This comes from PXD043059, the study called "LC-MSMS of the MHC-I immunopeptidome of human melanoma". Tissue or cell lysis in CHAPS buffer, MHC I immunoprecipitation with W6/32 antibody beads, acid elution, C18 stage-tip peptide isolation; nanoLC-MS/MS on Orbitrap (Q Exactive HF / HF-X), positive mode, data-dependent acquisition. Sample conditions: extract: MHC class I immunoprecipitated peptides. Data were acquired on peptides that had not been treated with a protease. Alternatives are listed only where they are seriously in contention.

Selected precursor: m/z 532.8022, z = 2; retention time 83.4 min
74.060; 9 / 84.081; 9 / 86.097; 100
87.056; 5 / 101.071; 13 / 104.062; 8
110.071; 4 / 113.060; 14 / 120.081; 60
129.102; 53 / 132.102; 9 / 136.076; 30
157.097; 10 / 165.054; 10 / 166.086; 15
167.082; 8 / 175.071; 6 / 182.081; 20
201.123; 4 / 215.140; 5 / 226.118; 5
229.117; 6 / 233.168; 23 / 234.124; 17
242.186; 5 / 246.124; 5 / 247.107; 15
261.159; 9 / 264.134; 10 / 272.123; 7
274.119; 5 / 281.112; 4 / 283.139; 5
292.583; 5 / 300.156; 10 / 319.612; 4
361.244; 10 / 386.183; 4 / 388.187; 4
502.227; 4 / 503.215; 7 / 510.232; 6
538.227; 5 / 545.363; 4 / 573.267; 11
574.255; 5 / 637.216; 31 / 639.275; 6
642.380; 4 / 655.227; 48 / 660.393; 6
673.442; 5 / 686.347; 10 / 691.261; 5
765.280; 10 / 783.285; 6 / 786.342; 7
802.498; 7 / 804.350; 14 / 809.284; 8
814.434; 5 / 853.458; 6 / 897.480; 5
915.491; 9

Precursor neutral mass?
Evaluating 2 × (m/z − 1.00728) gives 1063.590 Da.

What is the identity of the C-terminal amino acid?
Leucine or isoleucine, i.e. L/I.

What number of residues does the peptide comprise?
A total of 9 residues.

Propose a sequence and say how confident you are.
QYLDALKTL (confidence 99%)

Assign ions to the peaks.
  86.097 imm L/I
  136.076 imm Y
  101.071 a1
  573.267 b5-H2O
  264.134 a2
  361.244 y3
  686.347 b6-H2O
  300.156 internal LDA
  84.081 imm K-NH3
  915.491 b8-H2O
  132.102 y1
  74.060 imm T
  503.215 b4-NH3
  660.393 y6
  814.434 b7-H2O
  274.119 b2-H2O
  215.140 y2-H2O
  574.255 b5-NH3
  642.380 y6-H2O
  502.227 b4-H2O
  545.363 y5
  388.187 b3-NH3

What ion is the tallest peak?
m/z: 86.097 | Ion: imm L/I | Description: the immonium ion of leucine or isoleucine

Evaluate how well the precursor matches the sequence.
m/z (calc) = 532.8030; error = -1.4 ppm.

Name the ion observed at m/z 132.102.
It is y1 at m/z 132.102: the last residue (L), charge 1+.